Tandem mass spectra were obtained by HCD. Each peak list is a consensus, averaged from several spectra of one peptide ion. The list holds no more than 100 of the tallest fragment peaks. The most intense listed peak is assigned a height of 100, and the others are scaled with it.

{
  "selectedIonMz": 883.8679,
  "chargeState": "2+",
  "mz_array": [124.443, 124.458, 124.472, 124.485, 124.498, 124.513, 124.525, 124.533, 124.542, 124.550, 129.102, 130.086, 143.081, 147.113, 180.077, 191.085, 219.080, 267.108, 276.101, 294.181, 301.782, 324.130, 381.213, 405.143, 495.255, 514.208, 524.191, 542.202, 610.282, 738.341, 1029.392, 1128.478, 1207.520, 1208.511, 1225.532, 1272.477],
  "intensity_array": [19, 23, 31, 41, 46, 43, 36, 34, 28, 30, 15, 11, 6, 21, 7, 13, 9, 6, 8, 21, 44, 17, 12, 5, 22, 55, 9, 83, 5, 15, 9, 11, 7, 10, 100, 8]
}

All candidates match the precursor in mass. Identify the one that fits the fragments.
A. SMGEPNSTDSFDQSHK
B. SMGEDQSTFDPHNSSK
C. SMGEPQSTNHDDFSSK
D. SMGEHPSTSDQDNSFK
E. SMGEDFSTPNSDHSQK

It is D, SMGEHPSTSDQDNSFK. Count the b and y ions that match: 4 for A, 4 for B, 4 for C, 14 for D and 4 for E.

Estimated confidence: 99%
Fragment ions: y1 (147.113), y2 (294.181), y3 (381.213), y4 (495.255), y5 (610.282), y6 (738.341), y10 (1128.478), y11 (1225.532), b2 (219.080), b3 (276.101), b4 (405.143), b5 (542.202), b10 (1029.392), b12 (1272.477), y1-H2O (129.102), y1-NH3 (130.086), y11-H2O (1207.520), y11-NH3 (1208.511), b5-H2O (524.191), a2 (191.085), a5 (514.208), internal-EH (267.108), internal-GEH (324.130)